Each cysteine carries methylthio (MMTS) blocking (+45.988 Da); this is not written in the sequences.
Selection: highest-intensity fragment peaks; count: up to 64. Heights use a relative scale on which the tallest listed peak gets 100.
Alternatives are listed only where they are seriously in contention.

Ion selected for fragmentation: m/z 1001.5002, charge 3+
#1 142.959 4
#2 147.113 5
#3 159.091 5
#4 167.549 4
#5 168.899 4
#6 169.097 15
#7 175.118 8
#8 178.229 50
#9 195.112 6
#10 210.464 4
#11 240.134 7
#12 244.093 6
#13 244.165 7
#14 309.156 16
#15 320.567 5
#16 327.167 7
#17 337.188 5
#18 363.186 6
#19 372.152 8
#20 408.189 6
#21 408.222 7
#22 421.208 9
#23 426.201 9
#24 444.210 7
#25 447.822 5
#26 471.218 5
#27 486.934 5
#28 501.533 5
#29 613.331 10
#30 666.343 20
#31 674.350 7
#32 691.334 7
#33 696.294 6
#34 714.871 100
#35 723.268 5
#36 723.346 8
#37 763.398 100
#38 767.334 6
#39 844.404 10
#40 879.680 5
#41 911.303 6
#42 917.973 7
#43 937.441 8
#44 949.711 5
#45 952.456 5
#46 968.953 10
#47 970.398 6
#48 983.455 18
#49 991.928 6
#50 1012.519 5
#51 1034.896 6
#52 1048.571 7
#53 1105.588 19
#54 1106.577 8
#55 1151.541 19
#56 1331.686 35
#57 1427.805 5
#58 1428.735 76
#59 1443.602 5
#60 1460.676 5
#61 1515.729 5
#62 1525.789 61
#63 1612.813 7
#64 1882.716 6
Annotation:
147.113	y1
169.097	internal AP
195.112	internal PP
240.134	internal APA
327.167	internal PAAS
337.188	internal APAP
363.186	y3
372.152	b4
408.222	internal PAPAA
421.208	internal PPPE
471.218	b5
666.343	y12(2+)
696.294	b8-NH3
714.871	y13(2+)
763.398	y14(2+)
767.334	b9-NH3
917.973	y18-NH3(2+)
983.455	b11
1048.571	y9
1105.588	y10
1151.541	b13
1331.686	y12
1428.735	y13
1460.676	b17-NH3
1525.789	y14
1612.813	y15
Top hit: GGQEVGNAAQAPAPAASPPPEGPVLTFQSEK
Certainty: high
Could also be: none
Formula: C131H204N36O45
Calculated mass: 3001.4781 Da
Precursor error: +0.2 ppm
Bond coverage: 12 of 30
Protein: Menin (Men1, O88559)
Stretches of unproven order: G1-E4, G6-A11, P12-A13, P14-A16, P20-E21, P23-Q28, S29-E30

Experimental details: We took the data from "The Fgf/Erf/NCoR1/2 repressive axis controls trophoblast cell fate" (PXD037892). This one is from Mus musculus. Recorded for this sample: strain: TSGFP trophoblast stem cell line; material: trophoblast stem cells; genotype: Tbl1x-3xFlag overexpression; treatment: PD0325901; dose: 3 µM; extract: anti-FLAG co-immunoprecipitation of nuclear extract, on-bead digest; method: Orbitrap Fusion Lumos. Proteolysis was carried out with trypsin. Ions fragmented via HCD.